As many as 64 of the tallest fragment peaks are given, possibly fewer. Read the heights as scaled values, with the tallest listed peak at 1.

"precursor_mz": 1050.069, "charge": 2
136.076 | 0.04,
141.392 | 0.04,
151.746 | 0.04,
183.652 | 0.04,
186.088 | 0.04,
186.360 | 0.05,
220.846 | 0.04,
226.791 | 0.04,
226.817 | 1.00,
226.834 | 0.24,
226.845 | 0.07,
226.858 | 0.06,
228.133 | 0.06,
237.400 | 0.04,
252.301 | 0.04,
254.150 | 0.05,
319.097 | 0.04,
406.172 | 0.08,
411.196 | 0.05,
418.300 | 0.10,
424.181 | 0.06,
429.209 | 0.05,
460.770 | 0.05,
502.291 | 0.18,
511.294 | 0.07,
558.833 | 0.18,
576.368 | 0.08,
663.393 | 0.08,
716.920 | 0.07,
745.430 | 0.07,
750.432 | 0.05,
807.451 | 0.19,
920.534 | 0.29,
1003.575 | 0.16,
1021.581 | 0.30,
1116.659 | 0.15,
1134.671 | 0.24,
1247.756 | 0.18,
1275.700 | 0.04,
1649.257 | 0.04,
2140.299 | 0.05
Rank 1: (tmtpro)-LGTSSGITIIQGGSVQGGY - very high, 99%
Chemical formula: C85[13C]7H152N22[15N]2O31 | Monoisotopic mass: 2098.1231 Da | Explained intensity: 45% | Taxon: Bdellovibrio bacteriovorus
Peaks accounted for:
m/z 424.18: y4
m/z 418.30: b1
m/z 576.37: b3
m/z 663.39: b4
m/z 750.43: b5
m/z 807.45: b6
m/z 920.53: b7
m/z 1021.58: b8
m/z 1134.67: b9
m/z 1247.76: b10
m/z 406.17: y4-18
m/z 1003.58: b8-18
m/z 1116.66: b9-18
m/z 186.09: int(QG)
m/z 228.13: int(VQ)
m/z 136.08: imm. Y

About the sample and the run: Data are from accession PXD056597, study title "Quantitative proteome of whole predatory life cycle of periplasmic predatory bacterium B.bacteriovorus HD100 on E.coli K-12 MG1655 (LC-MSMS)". Organism: Bdellovibrio bacteriovorus HD100. Conditions of this sample: strain: HD100 and K-12 MG1655; material: cell pellet; genotype: wild type; medium: Ca/HEPES buffer. The digesting enzyme was trypsin. Note that the instrument was Orbitrap Fusion Lumos.